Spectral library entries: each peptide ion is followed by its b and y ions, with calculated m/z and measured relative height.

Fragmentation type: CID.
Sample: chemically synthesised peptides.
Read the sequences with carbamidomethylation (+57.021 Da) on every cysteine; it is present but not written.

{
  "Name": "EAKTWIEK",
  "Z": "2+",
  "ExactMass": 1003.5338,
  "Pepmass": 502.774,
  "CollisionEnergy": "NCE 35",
  "moz": [875.499, 858.436, 804.461, 729.393, 676.366, 616.309, 575.319, 438.253, 430.230, 429.721, 402.734, 389.239, 365.200, 338.687, 329.182, 308.658, 288.163, 276.155, 201.087, 147.113],
  "I": [5, 29, 11, 9, 47, 9, 26, 100, 9, 8, 22, 15, 2, 4, 3, 2, 11, 12, 2, 8],
  "annotation": ["y7", "b7", "y6", "b6", "y5", "b5", "y4", "y7 2+", "b4", "b7 2+", "y6 2+", "y3", "b6 2+", "y5 2+", "b3", "b5 2+", "y4 2+", "y2", "b2", "y1"]
}

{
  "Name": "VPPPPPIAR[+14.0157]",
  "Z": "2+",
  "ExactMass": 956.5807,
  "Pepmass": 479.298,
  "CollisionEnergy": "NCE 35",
  "moz": [761.467, 664.414, 567.361, 470.309, 429.763, 381.237, 332.711, 294.181, 284.184, 197.128],
  "I": [80, 6, 2, 4, 59, 100, 2, 3, 3, 20],
  "annotation": ["y7", "y6", "y5", "y4", "y8 2+", "y7 2+", "y6 2+", "b3", "y5 2+", "b2"]
}

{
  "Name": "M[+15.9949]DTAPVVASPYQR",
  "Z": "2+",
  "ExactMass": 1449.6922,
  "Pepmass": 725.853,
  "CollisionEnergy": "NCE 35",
  "moz": [1276.588, 1188.637, 1087.589, 1016.552, 919.500, 888.413, 820.431, 801.381, 721.363, 652.336, 650.326, 631.276, 594.822, 563.294, 544.298, 508.780, 435.154, 364.117, 263.070],
  "I": [3, 4, 12, 100, 3, 13, 28, 23, 9, 1, 47, 10, 4, 29, 2, 5, 15, 6, 8],
  "annotation": ["b12", "y11", "y10", "y9", "y8", "b9", "y7", "b8", "y6", "y12 2+", "y5", "b6", "y11 2+", "y4", "y10 2+", "y9 2+", "b4", "b3", "b2"]
}

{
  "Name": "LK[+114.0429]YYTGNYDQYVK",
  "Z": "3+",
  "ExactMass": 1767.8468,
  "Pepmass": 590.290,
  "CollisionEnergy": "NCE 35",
  "moz": [1087.505, 986.458, 954.468, 929.436, 840.425, 828.389, 815.393, 811.878, 783.404, 762.344, 707.320, 682.356, 680.812, 652.330, 625.788, 616.783, 559.269, 544.256, 537.303, 519.293, 493.733, 477.738, 465.222, 420.716, 409.245, 408.200, 392.205, 356.229, 341.682, 326.669, 246.181],
  "I": [2, 9, 20, 13, 23, 6, 57, 73, 32, 21, 20, 18, 3, 100, 5, 15, 66, 13, 34, 10, 21, 27, 35, 7, 17, 43, 10, 26, 1, 3, 9],
  "annotation": ["y9", "y8", "b7", "y7", "b6", "y12 2+", "y6", "b12 2+", "b5", "b11 2+", "y11 2+", "b4", "b10 2+", "y5", "y10 2+", "b9 2+", "b8 2+", "y9 2+", "y4", "b3", "y8 2+", "b7 2+", "y7 2+", "b6 2+", "y3", "y6 2+", "b5 2+", "b2", "b4 2+", "y5 2+", "y2"]
}

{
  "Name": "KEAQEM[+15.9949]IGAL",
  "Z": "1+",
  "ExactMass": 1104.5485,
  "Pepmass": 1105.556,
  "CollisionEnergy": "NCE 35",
  "moz": [977.461, 974.461, 903.424, 848.418, 846.403, 777.381, 733.319, 649.323, 586.283, 520.280, 457.241, 329.182],
  "I": [4, 100, 21, 8, 77, 2, 13, 1, 19, 2, 5, 2],
  "annotation": ["y9", "b9", "b8", "y8", "b7", "y7", "b6", "y6", "b5", "y5", "b4", "b3"]
}